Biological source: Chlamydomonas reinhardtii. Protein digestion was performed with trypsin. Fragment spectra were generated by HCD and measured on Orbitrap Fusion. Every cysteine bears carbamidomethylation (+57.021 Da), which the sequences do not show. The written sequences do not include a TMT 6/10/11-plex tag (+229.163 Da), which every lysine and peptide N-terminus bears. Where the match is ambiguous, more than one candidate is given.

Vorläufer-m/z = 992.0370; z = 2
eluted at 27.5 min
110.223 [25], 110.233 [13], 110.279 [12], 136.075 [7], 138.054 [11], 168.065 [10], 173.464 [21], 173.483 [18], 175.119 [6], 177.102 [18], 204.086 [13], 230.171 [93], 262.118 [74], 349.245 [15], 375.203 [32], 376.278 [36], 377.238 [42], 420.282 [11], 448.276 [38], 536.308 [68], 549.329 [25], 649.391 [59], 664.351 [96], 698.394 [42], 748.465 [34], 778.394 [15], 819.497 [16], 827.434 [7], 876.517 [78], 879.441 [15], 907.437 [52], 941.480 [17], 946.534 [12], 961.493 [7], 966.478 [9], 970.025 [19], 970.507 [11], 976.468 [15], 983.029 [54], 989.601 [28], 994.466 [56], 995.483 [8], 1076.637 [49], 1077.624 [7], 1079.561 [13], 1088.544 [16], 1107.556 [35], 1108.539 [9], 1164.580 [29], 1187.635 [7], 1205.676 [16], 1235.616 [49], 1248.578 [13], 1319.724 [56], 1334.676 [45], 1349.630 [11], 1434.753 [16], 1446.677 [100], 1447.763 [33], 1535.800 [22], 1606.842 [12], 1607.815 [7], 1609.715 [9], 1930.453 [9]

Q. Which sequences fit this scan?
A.
- FATDNESIGAVICK | 99%

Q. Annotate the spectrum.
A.
376.278  y_1
536.308  y_2
649.391  y_3
748.465  y_4
819.497  y_5
876.517  y_6
989.601  y_7
1076.637  y_8
1205.676  y_9
1319.724  y_10
1434.753  y_11
1535.800  y_12
1606.842  y_13
377.238  b_1
448.276  b_2
549.329  b_3
664.351  b_4
778.394  b_5
907.437  b_6
994.466  b_7
1107.556  b_8
1164.580  b_9
1235.616  b_10
1334.676  b_11
1447.763  b_12
1607.815  b_13
976.468  b_7-H2O
349.245  a_1
420.282  a_2
879.441  a_6
966.478  a_7
1079.561  a_8
983.029  prec-H2O 2+
230.171  intact tag

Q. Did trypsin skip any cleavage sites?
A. Zero missed sites.

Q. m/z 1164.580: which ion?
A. The m/z 1164.580 peak is b_9, meaning the first 9 residues (FATDNESIG), charge 1+.

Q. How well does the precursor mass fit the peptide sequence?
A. Referenced to the computed m/z of 992.0347, the error is +2.3 ppm.